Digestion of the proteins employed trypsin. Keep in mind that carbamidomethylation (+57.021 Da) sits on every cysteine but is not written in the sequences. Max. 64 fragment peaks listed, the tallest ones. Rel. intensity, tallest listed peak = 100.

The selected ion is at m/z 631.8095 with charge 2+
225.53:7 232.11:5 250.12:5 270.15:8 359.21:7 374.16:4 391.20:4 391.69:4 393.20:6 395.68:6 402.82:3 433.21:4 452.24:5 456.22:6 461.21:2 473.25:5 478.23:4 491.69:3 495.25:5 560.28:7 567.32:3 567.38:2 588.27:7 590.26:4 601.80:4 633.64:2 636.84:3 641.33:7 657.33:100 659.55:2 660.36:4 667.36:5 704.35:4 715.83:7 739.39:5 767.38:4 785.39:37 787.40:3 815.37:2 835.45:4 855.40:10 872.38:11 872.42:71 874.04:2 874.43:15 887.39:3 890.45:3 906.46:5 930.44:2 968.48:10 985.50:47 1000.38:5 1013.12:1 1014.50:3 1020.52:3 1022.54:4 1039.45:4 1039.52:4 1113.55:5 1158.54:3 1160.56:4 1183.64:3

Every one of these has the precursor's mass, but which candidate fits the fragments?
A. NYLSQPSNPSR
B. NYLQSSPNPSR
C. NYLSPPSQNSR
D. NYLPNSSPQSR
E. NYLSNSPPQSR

A = NYLSQPSNPSR.

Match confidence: 99%
Assigned peaks:
359.21,y3
473.25,y4
560.28,y5
657.33,y6
785.39,y7
393.20,y7++
872.42,y8
985.50,y9
391.20,b3
478.23,b4
456.22,y4-NH3
767.38,y7-H2O
855.40,y8-NH3
968.48,y9-NH3
461.21,b4-NH3
588.27,b5-H2O
887.39,b8-NH3
250.12,a2